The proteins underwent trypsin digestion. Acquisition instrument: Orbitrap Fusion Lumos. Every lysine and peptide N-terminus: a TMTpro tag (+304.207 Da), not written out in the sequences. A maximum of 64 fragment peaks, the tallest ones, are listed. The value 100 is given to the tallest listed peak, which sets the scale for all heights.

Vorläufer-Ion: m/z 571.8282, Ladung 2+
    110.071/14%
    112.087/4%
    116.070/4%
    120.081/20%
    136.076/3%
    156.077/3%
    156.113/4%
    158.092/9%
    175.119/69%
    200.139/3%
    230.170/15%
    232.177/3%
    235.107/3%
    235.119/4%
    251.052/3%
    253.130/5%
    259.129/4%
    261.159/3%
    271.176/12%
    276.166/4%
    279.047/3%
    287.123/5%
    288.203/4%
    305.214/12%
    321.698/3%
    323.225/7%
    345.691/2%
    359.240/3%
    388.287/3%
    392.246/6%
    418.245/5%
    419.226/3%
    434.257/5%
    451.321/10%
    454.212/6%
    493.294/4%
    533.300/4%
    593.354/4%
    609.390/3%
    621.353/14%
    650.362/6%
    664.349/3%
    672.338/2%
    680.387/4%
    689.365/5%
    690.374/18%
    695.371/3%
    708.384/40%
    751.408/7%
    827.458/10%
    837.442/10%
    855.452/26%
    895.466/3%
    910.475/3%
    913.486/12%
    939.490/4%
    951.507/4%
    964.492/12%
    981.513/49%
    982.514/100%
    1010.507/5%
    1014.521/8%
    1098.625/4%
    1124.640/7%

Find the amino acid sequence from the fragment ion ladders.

For the precursor at m/z 571.8282 in charge state 2+, the neutral mass is 1141.642 Da.

We read the y series from the C-terminus, starting from water plus a proton (19.018):
y1 175.119: +156.101 = R
y2 288.203: +113.084 = L/I
y ion 650.362: +362.159 = a gap of unknown composition
y ion 751.408: +101.046 = T
Mass difference, last y ion to MH+: 391.24 = S with the terminal +304.21

From a start of one proton (1.007), the b ions read from the N-terminal end:
b1 392.246: +391.239 = S with the terminal +304.21
b2 493.294: +101.048 = T
b ion 621.353: +128.059 = maybe Q, or A + G; order not shown
b ion 708.384: +87.031 = S
b ion 855.452: +147.068 = F
Last b ion to whole peptide (MH+, less water): 269.19 = maybe L/I + R; order not shown

Putting the steps together: ST<gap 128.059>SFLR. This is not a full sequence. L stands for leucine or isoleucine, which have the same mass.

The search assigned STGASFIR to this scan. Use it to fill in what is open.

128.059 Da is GA, whose residues add up to 128.059.
Its calculated mass is 1141.642 Da, and the precursor gives 1141.642.

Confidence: 0.99
What each peak is: [(175.119, "y(1)"), (288.203, "y(2)"), (650.362, "y(6)"), (751.408, "y(7)"), (392.246, "b(1)"), (493.294, "b(2)"), (621.353, "b(4)"), (708.384, "b(5)"), (855.452, "b(6)"), (158.092, "y(1)-NH3"), (271.176, "y(2)-NH3"), (418.245, "y(3)-NH3"), (690.374, "b(5)-H2O"), (837.442, "b(6)-H2O"), (593.354, "a(4)"), (680.387, "a(5)"), (827.458, "a(6)"), (419.226, "ASFI internal"), (112.087, "imm(R-NH3)"), (120.081, "imm(F)"), (305.214, "tag ion")]